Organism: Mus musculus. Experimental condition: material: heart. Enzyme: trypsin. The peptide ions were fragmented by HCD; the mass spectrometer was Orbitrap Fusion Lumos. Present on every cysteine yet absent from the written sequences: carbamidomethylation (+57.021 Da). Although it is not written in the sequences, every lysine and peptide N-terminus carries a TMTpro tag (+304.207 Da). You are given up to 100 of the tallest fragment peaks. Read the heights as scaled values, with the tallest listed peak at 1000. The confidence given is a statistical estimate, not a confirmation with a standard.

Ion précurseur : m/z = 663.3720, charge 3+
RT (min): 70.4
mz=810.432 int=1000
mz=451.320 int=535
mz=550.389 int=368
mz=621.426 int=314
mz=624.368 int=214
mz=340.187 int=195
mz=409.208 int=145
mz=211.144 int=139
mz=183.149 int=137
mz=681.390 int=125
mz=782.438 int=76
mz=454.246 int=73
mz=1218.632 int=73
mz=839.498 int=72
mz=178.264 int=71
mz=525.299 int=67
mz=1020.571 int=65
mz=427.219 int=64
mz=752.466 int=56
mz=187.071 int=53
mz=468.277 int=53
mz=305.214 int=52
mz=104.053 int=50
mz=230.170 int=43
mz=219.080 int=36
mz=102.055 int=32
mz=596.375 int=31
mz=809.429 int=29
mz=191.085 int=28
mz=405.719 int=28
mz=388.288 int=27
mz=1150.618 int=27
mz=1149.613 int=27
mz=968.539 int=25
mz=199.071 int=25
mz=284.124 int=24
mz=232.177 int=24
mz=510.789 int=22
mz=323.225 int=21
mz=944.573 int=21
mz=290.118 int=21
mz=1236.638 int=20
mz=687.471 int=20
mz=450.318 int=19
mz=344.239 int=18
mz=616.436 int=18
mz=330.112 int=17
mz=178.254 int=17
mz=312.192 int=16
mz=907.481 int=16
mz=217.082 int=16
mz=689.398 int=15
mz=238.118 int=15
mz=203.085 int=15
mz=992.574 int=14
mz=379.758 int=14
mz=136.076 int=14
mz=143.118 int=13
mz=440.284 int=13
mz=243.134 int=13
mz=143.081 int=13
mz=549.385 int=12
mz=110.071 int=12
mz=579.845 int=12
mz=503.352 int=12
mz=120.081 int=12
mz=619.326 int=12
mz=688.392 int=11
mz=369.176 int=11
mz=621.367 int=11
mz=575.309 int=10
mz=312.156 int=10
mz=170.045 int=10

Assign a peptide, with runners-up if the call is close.
YGVGEPLESMAVK
ID confidence: confident, 99%

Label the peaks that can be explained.
451.320 y1; 550.389 y2; 621.426 y3; 752.466 y4; 839.498 y5; 968.539 y6; 468.277 b1; 525.299 b2; 624.368 b3; 681.390 b4; 810.432 b5; 907.481 b6; 1020.571 b7; 1149.613 b8; 1236.638 b9; 1218.632 b9-H2O; 440.284 a1; 596.375 a3; 782.438 a5; 992.574 a7; 183.149 PL-CO internal; 187.071 GE internal; 191.085 SM-CO internal; 199.071 ES-H2O internal; 203.085 MA internal; 211.144 PL internal; 217.082 ES internal; 219.080 SM internal; 243.134 LE internal; 284.124 GEP internal; 290.118 SMA internal; 340.187 EPL internal; 427.219 PLES internal; 102.055 immonium E; 104.053 immonium M; 136.076 immonium Y; 305.214 whole tag; 1150.618 b8 M+1

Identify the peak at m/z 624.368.
m/z 624.368 corresponds to b3, i.e. the first 3 residues (YGV), charge 1+.

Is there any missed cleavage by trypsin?
None were missed.

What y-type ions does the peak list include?
y1, y2, y3, y4, y5 and y6.